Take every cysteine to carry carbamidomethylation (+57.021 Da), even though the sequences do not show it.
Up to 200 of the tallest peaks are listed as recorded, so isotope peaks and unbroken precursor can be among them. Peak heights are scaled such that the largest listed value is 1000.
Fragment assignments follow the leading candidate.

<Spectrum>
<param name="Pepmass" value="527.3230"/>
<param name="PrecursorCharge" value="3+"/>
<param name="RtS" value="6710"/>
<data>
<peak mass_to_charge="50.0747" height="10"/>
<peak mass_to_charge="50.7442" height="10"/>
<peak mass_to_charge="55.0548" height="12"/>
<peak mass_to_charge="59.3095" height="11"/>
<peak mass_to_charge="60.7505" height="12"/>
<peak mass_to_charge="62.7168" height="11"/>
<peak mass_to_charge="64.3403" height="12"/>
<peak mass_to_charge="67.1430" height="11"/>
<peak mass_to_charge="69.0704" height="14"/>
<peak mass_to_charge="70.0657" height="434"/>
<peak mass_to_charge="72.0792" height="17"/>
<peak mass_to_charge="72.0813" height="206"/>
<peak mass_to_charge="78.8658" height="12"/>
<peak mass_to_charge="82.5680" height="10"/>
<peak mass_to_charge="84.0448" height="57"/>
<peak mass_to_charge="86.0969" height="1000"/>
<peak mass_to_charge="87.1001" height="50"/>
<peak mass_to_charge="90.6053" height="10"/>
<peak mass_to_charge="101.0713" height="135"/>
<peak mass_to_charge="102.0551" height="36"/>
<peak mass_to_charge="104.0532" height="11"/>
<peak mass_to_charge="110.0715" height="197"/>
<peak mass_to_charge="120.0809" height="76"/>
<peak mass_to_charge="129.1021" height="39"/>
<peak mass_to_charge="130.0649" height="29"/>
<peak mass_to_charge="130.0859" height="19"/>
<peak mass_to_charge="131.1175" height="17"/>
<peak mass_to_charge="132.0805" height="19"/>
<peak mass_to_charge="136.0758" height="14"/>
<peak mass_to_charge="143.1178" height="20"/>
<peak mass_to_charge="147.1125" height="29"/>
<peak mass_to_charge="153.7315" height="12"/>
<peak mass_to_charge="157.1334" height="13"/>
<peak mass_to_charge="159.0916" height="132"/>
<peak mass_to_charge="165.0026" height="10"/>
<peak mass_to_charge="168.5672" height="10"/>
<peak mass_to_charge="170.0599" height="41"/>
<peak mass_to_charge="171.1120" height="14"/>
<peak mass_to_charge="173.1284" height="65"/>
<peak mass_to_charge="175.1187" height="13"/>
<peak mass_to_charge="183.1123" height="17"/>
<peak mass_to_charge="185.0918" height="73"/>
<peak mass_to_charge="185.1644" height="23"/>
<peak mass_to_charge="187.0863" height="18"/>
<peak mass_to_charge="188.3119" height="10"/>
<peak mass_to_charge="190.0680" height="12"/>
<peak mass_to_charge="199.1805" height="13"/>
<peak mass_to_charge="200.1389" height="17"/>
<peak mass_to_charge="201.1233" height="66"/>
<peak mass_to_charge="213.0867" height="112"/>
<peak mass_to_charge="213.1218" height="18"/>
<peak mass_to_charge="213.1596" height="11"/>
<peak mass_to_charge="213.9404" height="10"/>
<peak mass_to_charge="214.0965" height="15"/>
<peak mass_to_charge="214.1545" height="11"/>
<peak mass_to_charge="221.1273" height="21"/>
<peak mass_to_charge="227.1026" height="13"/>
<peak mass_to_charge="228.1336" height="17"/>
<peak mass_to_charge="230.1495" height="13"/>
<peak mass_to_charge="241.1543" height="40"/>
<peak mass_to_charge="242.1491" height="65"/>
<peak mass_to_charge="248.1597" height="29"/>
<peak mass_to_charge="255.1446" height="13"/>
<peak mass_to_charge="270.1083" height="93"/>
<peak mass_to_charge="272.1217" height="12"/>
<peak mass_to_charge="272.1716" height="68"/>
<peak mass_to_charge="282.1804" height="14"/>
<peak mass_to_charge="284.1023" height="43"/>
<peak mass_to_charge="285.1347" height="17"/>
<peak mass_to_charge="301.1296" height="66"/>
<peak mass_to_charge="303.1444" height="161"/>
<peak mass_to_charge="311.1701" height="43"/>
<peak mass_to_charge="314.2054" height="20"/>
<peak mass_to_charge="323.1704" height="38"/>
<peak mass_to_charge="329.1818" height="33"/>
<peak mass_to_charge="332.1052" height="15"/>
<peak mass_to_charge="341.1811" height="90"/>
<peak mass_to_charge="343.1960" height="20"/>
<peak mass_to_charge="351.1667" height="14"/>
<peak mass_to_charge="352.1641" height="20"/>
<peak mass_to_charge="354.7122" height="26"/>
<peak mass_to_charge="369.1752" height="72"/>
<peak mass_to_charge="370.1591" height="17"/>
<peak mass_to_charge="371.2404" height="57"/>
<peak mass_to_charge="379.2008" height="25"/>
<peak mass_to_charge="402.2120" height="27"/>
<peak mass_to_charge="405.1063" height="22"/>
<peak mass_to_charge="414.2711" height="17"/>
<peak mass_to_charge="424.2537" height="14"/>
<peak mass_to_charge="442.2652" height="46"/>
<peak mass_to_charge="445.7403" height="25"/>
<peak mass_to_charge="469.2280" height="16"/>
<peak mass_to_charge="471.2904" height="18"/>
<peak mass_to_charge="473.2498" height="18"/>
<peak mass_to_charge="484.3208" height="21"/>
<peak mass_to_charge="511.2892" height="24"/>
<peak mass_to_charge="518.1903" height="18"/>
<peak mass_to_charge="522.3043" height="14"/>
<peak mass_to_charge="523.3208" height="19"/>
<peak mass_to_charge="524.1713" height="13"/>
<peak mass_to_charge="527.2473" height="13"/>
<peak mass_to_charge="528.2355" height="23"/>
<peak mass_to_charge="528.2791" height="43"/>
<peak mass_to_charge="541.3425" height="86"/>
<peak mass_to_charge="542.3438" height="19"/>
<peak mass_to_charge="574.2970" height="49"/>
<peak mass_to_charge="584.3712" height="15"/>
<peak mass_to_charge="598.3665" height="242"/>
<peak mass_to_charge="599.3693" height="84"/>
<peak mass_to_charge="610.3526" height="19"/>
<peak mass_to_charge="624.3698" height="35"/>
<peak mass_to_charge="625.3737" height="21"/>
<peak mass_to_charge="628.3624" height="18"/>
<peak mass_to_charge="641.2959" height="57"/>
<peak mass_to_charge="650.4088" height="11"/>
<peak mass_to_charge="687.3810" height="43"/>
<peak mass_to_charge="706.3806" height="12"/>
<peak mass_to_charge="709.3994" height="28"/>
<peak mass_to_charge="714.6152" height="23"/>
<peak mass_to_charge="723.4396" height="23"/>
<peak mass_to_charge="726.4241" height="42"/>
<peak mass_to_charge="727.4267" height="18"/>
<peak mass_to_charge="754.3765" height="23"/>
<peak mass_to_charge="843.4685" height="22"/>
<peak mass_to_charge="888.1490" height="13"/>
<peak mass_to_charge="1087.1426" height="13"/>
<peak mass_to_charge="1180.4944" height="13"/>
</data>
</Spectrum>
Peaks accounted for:
y(1) +R: 175.1187
y(2) +P: 272.1716
y(3) +V: 371.2404
y(4) +I: 484.3208
y(6) +GG: 598.3665
y(7) +Q: 726.4241
b(2) +VT: 201.1233
b(3) +Q: 329.1818
b(4) +I: 442.2652
b(6) +VS: 628.3624
y(2)-NH3: 255.1446
y(7)-NH3: 709.3994
b(2)-H2O: 183.1123
b(3)-H2O: 311.1701
b(4)-H2O: 424.2537
b(5)-H2O: 523.3208
b(6)-H2O: 610.3526
b(7)-H2O: 723.4396
a(2): 173.1284
a(4): 414.2711
int(GI-CO): 143.1178
int(GI): 171.1120
int(IV-CO): 185.1644
int(IV): 213.1596
int(QI-CO): 214.1545
int(GGI): 228.1336
int(QI): 242.1491
int(SIL): 314.2054
int(TQI): 343.1960
immonium P: 70.0657
immonium V: 72.0813
immonium Q-NH3: 84.0448
immonium L/I: 86.0969
immonium Q: 101.0713
immonium L/I 13C: 87.1001
y(6) 13C: 599.3693
y(7) 13C: 727.4267
Assignment: VTQIVSILQGGIVPR [99%]
PTMs: none | Formula: C71H126N20O20 | Precursor mass error: +0.9 ppm | Backbone bonds with an ion: 10 of 14 | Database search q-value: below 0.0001 | Protein: Poly(A) RNA polymerase mitochondrial-like central palm domain-containing protein (CNAG_01157, J9VL70) | Location: 354-368 | Organism: Cryptococcus neoformans | Stretches of unproven order: V1-T2, V5-S6

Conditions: Material from Cryptococcus neoformans VNI was analysed. Conditions of this sample: strain: clinical isolate 2807 (VNI); material: cytoplasmic protein extract of yeast cells; medium: minimal medium. The sample was digested using trypsin. The experiment used Q Exactive HF as its mass spectrometer.